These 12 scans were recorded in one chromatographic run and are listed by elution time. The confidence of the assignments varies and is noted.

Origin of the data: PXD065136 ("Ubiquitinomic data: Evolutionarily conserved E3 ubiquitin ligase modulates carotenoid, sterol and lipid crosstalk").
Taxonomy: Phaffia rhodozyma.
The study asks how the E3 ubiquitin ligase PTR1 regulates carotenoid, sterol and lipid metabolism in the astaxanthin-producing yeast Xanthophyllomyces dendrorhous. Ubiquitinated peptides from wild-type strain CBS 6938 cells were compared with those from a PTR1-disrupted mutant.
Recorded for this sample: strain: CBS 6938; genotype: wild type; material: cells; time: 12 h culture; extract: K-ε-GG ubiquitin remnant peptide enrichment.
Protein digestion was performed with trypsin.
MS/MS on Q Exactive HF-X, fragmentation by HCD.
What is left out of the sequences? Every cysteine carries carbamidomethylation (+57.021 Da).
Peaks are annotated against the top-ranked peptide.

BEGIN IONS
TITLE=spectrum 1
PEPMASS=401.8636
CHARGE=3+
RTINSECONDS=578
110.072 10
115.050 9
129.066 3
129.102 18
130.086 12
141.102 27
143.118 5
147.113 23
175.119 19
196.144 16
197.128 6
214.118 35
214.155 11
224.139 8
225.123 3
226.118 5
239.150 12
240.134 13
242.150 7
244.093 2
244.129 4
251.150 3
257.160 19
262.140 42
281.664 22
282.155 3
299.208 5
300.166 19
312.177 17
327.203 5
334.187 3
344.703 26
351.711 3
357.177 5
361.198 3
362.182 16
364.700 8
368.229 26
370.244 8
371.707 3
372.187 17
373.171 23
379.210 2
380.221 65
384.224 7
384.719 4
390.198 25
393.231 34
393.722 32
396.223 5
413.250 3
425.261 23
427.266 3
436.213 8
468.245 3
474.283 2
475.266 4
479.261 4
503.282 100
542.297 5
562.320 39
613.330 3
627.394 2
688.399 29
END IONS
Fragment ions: none made
Likeliest peptide: unassigned

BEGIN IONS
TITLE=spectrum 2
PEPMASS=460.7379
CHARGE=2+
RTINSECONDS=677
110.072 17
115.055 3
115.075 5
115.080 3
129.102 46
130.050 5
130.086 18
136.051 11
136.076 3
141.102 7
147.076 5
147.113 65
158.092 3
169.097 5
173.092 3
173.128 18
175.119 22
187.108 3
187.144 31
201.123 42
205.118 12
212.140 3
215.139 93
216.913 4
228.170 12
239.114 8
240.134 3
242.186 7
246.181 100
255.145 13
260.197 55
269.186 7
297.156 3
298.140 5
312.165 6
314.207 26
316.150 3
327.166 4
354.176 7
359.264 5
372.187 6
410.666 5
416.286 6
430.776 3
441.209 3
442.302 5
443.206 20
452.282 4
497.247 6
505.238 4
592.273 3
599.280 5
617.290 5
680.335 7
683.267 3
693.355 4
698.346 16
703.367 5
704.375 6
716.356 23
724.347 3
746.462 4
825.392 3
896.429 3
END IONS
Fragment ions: none made
Likeliest peptide: unknown

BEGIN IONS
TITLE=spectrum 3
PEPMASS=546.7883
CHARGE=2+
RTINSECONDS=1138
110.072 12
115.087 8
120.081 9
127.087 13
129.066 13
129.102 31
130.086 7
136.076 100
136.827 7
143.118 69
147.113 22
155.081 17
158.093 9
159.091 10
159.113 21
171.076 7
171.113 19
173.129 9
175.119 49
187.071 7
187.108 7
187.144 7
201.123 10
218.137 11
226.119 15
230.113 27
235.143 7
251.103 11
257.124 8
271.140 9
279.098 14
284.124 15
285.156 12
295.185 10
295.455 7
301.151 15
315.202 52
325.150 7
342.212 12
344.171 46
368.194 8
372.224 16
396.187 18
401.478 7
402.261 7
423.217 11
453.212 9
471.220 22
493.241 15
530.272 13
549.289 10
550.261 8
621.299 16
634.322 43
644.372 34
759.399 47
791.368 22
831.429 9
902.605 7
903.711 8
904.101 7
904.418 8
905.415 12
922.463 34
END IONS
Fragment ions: y1 = 147.113, y3 = 315.202, y5 = 644.372, y6 = 759.399, y7 = 922.463, b2 = 171.113, y1-H2O = 129.102, y1-NH3 = 130.086, y2-NH3 = 201.123, a2 = 143.118, immonium Y = 136.076
Likeliest peptide: GLYDSK(gg)PAK
Conf.: good, 90%

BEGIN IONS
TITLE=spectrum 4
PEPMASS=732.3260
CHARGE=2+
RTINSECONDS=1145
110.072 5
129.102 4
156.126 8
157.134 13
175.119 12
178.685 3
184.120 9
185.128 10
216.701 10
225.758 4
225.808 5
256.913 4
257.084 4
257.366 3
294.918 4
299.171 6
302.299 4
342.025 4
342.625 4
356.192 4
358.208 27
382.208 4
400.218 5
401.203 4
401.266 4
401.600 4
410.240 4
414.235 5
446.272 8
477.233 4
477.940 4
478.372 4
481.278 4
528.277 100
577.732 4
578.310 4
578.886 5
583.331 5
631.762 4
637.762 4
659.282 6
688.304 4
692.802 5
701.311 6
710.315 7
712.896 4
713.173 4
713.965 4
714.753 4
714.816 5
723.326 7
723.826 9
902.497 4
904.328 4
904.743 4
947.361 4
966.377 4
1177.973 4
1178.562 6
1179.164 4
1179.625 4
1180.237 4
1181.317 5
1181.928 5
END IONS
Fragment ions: none made
Likeliest peptide: none found

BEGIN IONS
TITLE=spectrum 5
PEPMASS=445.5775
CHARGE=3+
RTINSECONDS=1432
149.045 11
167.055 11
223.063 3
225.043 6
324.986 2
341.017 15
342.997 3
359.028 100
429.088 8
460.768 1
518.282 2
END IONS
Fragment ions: none made
Likeliest peptide: no reliable match

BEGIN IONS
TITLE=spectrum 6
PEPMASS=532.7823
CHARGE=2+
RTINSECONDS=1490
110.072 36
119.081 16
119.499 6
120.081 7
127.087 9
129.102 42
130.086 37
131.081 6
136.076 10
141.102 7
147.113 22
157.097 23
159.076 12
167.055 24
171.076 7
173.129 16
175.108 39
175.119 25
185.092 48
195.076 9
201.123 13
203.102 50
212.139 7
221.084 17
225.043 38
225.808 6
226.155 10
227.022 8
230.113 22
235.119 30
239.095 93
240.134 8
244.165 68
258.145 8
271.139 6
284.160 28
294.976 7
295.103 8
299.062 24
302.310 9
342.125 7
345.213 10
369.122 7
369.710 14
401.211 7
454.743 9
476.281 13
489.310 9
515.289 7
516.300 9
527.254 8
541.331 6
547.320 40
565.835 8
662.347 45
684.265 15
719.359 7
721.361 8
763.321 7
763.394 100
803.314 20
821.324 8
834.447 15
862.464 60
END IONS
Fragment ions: y1 = 175.119, y4 = 476.281, y5 = 547.320, y6 = 662.347, y7 = 763.394, y8 = 862.464, b2 = 203.102, b2-H2O = 185.092, b3-H2O = 284.160, a2 = 175.108
Likeliest peptide: TTVTDATTVR
Conf.: firm, 98%

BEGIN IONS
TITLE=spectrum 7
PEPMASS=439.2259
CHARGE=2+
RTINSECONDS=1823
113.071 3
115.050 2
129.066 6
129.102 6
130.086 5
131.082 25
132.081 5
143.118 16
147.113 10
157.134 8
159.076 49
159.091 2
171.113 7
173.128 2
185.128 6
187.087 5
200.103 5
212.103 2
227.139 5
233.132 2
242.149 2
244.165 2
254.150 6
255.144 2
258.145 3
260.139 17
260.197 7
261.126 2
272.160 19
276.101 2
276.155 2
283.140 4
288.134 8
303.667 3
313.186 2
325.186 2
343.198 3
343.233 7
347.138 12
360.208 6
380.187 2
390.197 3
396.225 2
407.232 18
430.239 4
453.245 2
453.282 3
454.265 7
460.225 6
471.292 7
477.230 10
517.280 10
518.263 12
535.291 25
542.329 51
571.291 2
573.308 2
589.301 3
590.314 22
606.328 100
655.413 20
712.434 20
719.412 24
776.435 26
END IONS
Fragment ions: y1 = 147.113, y2 = 276.155, y3 = 390.197, y4 = 477.230, y5 = 590.314, b2 = 288.134, y1-H2O = 129.102, y1-NH3 = 130.086, y2-H2O = 258.145, y6-NH3++ = 380.187, a2 = 260.139, immonium W = 159.091
Likeliest peptide: TWISNEK
Conf.: good, 90%

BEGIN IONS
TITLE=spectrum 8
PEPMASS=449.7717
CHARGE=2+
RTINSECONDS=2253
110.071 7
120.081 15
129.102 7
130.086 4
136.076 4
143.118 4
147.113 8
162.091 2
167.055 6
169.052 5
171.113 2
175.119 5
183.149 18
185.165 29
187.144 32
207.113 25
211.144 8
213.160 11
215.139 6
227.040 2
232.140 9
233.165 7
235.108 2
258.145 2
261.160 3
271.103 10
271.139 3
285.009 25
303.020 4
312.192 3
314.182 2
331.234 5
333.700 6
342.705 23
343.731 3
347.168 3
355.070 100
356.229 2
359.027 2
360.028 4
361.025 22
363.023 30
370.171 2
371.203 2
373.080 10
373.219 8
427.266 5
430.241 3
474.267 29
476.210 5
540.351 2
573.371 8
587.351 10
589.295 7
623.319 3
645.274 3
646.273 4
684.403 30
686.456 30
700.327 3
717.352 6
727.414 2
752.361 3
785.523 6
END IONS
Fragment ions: y1 = 175.119, y3 = 373.219, y4 = 474.267, y5 = 587.351, y6 = 684.403, y6++ = 342.705, b2 = 215.139, b3 = 312.192, y6-H2O++ = 333.700, a2 = 187.144
Likeliest peptide: TLPITPTR
Conf.: fair, 70%

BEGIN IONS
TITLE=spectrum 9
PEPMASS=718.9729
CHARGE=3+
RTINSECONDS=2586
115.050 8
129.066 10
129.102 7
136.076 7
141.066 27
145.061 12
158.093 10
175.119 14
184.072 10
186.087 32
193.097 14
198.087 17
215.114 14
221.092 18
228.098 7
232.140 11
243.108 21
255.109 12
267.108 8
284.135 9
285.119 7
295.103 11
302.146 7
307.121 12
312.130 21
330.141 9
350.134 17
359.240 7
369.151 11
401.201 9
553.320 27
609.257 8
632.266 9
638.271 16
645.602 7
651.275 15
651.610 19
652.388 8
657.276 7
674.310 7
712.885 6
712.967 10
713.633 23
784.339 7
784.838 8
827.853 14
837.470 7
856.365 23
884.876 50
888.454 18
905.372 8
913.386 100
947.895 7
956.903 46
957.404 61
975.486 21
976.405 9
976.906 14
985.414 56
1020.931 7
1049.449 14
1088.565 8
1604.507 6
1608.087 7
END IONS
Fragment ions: none made
Likeliest peptide: unassigned

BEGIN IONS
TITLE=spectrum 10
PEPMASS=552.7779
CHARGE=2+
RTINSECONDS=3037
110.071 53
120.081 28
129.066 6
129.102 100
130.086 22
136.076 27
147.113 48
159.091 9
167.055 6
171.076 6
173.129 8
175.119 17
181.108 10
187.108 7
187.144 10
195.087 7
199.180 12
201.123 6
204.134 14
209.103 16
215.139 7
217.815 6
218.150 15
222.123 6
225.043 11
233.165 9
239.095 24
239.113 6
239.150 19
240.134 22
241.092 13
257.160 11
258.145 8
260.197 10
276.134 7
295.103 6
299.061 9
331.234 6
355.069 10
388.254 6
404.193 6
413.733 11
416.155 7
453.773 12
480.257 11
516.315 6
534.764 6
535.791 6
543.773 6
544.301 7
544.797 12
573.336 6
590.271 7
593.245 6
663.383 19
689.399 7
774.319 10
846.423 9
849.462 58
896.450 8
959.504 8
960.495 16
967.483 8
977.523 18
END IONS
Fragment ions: none made
Likeliest peptide: none found
Seems to contain ions of: KQWFQQIK/2 at m/z 553.31, with y1 = 147.113, b2 = 257.160, y2 = 260.197, y3 = 388.254, y4 = 516.315, y5 = 663.383, b6 = 846.423, y6 = 849.462, b7 = 959.504, y7 = 977.523

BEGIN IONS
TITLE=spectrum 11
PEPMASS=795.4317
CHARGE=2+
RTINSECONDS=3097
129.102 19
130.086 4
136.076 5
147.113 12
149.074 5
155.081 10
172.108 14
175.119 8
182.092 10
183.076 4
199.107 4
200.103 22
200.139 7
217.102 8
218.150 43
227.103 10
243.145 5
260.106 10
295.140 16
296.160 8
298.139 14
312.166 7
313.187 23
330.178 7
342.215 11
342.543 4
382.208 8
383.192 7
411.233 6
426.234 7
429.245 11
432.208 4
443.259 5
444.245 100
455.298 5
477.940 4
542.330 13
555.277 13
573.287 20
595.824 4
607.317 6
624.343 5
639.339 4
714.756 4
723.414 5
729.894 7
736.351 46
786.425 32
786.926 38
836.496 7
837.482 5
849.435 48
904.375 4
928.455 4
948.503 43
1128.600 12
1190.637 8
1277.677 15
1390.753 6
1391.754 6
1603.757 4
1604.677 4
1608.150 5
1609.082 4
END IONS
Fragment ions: y1 = 147.113, y6 = 736.351, y9 = 1190.637, y9++ = 595.824, b2 = 200.139, y1-H2O = 129.102, y1-NH3 = 130.086, b4-H2O = 382.208, b4-NH3 = 383.192, b7-H2O = 836.496, b7-NH3 = 837.482, precursor-H2O++ = 786.425, int LK(gg)V = 455.298, precursor-H2O++ 13C = 786.926
Likeliest peptide: AKAELK(gg)VETDPFK
Conf.: tentative, 45%

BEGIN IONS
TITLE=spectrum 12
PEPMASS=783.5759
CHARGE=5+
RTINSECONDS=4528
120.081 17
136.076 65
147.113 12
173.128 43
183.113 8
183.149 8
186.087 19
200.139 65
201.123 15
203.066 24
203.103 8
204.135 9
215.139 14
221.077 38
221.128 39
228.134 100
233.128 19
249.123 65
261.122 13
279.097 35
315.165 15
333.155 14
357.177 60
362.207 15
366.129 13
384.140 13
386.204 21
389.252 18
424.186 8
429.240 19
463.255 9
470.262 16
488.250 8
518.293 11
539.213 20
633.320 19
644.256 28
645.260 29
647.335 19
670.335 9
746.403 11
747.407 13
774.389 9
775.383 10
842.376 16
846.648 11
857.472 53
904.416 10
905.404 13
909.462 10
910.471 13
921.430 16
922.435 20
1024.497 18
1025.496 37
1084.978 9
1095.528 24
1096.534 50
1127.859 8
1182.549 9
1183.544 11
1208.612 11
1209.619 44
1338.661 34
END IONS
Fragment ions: y1 = 147.113, y2 = 204.135, y7 = 647.335, y9 = 857.472, y9++ = 429.240, y32+++ = 1127.859, b2 = 201.123, b3 = 315.165, b4 = 386.204, b2-H2O = 183.113, a2 = 173.128, immonium F = 120.081
Likeliest peptide: SLNAFPEDALADDAHDNAHHPIASSSK(gg)MPIGESGIGK
Conf.: good, 90%